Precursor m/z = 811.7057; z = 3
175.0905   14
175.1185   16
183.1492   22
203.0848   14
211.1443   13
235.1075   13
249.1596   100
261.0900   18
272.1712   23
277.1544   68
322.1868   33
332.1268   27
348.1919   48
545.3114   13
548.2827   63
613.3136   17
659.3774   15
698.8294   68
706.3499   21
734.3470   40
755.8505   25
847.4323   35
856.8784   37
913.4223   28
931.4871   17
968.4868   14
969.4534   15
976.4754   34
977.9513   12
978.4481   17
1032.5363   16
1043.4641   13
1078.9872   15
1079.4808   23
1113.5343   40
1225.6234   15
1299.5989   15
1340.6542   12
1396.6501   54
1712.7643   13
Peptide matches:
#1 IYAMEISDNPGEHELGEPEFR - confident, 99%
Calculated monoisotopic mass: 2432.0954 Da
Protein: Adipocyte enhancer-binding protein 1 (AEBP1, Q8IUX7)
Organism: Homo sapiens
Fragment matches: a2 249.1596, y12++ 698.8294, b2 277.1544, y4 548.2827, y12 1396.6501, b3 348.1919, y9 1113.5343, y6 734.3470, y15++ 856.8784, y7 847.4323, y8 976.4754, y2 322.1868, y16++ 913.4223, AME internal 332.1268, y13++ 755.8505, y19++ isotope 1079.4808, ME internal 261.0900, y17++ isotope 978.4481, y1 175.1185, y11 1299.5989, y19++ 1078.9872, AM-CO internal 175.0905, AM internal 203.0848, y15 1712.7643, y18++ 1043.4641, YA internal 235.1075, y17++ 977.9513

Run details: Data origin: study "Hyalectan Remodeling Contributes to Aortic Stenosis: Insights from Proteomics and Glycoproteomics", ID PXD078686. Sample from Homo sapiens. Sample details: material: aortic valve leaflet; extract: 4 M guanidine hydrochloride extract (core matrisome), deglycosylated. The proteins were cleaved with trypsin. Instrument used: Q Exactive HF. Fragmentation used: HCD.